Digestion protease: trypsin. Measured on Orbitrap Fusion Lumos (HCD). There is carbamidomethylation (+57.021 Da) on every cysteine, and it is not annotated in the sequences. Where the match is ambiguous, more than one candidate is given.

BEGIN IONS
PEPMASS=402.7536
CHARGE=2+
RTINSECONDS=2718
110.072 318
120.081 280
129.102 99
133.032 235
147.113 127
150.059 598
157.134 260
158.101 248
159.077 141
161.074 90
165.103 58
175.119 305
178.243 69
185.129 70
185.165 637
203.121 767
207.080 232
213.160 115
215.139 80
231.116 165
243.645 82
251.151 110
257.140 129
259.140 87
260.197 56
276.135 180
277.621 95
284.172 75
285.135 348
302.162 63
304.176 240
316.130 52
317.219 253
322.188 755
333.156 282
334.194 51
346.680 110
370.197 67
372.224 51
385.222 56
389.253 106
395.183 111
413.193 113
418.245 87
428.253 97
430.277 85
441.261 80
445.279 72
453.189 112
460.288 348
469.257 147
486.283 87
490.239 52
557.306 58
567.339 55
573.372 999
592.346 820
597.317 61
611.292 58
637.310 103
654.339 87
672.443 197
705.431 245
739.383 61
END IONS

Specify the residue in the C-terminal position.
K = lysine.

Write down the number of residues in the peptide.
It has 7 residues.

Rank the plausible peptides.
VIFQGLK (secure)

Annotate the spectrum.
592.35 y5; 185.17 a2; 333.16 internal FQG; 120.08 imm. F; 317.22 y3; 705.43 y6; 147.11 y1; 213.16 b2; 129.10 y1-H2O; 428.25 y4-NH3; 445.28 y4; 260.20 y2
Likely also present: MVLALTR (2+, m/z 402.24): 175.12 y1; 231.12 b2; 389.25 y3; 460.29 y4; 573.37 y5; 672.44 y6